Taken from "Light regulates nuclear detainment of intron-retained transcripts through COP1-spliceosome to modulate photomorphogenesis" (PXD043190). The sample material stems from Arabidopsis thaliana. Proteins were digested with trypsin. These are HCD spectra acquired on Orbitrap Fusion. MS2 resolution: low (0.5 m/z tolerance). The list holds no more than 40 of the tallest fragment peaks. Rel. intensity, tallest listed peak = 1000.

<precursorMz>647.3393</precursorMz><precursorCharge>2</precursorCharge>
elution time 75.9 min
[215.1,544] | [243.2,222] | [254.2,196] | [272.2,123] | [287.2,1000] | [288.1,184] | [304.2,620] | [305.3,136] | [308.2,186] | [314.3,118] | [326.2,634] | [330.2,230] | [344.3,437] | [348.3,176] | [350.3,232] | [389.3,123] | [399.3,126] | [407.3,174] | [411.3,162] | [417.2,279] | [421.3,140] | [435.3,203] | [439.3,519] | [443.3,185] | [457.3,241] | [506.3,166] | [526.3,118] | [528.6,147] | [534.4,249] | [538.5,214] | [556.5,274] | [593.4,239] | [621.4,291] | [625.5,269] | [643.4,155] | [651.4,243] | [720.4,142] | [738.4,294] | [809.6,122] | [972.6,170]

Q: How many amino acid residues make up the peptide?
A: A total of 11 residues.

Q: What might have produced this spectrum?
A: ELTLVSPSYWV, 99%

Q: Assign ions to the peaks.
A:
* 215.1 = a2
* 243.2 = b2
* 287.2 = y2-NH3
* 304.2 = y2
* 326.2 = b3-H2O
* 344.3 = b3
* 439.3 = b4-H2O
* 457.3 = b4
* 538.5 = b5-H2O
* 556.5 = b5
* 625.5 = b6-H2O
* 643.4 = b6
* 651.4 = y5
* 720.4 = y6-H2O
* 738.4 = y6
* 972.6 = b9-H2O

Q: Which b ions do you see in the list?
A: b2, b3, b4, b5 and b6.